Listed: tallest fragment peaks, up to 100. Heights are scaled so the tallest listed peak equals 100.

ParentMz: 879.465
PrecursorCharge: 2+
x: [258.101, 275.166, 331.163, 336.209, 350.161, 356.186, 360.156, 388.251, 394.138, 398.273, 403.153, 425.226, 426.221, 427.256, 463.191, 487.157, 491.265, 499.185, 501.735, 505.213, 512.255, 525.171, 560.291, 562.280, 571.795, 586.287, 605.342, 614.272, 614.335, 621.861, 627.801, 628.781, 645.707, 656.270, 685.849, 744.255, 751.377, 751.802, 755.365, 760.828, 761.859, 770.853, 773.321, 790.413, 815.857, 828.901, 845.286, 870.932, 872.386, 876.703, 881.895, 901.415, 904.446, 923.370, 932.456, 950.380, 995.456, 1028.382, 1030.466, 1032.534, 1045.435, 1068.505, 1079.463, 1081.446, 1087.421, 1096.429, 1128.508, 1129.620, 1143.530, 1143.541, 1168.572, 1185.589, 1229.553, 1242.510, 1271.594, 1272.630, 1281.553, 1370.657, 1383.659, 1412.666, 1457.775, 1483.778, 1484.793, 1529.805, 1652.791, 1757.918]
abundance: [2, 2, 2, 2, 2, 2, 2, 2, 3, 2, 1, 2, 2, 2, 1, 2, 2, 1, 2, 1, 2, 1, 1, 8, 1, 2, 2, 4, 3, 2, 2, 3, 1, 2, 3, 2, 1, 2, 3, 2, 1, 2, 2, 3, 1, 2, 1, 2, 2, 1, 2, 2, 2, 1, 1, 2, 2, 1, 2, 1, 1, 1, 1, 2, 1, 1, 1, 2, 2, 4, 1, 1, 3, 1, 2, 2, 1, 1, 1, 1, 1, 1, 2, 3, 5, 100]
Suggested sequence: EVQC(cam)LRDELQVIQK
Estimated confidence: 90%
Also possible: none found
Theoretical neutral mass: 1756.9142 Da
Explained intensity: 49%
Organism: Mus musculus
Neutral mass: 1756.915 Da
Order not shown by the fragments: E1-V2, Q3-D7, Q13-K14
Interpreted peaks: [(1757.918, "precursor+"), (1143.541, "b9+"), (1529.805, "y12+"), (685.849, "b11++"), (1271.594, "b10+"), (275.166, "y2+"), (388.251, "y3+"), (1030.466, "b8+"), (1484.793, "b12+ isotope"), (627.801, "b10-NH3++"), (901.415, "b7+"), (1483.778, "b12+"), (1370.657, "b11+")]

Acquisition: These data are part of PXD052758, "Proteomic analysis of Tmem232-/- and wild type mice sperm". The specimen is from Mus musculus. Experimental condition: material: sperm from caudal epididymis; time: 8 weeks old; multiplexed genotypes: Tmem232 knockout and wild type. The proteins underwent trypsin digestion. MS used: timsTOF Pro. Peaks come from MaxQuant's processed lists, in which most multiply charged fragments are given as 1+.